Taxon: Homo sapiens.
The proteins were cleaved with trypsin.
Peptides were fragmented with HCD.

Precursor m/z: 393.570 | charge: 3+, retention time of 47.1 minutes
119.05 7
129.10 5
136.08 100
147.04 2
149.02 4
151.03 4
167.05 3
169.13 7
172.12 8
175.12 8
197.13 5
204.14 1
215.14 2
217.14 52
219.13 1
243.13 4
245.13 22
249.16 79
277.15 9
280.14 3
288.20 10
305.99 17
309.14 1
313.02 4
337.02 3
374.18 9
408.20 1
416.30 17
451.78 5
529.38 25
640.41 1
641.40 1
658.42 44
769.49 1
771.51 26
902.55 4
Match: YIMLEIKLR
P(correct): 0.99
Cleavages seen: 7 of 8; From protein: Rho GTPase-activating protein 22 (ARHGAP22, Q7Z5H3); Position in protein: 649-657; Measured neutral mass: 1177.688 Da; Order not shown by the fragments: Y1-I2
Fragment ions: imm Y = 136.08 | a2 = 249.16 | int IM-CO = 217.14 | y5 = 658.42 | y6 = 771.51 | y4 = 529.38 | int IM = 245.13 | y3 = 416.30 | y2 = 288.20 | int MLE = 374.18 | b2 = 277.15 | y1 = 175.12 | y7 2+ = 451.78 | int LE = 243.13 | y7 = 902.55 | int LE-CO = 215.14 | y5-H2O = 640.41 | y5-NH3 = 641.40 | b3 = 408.20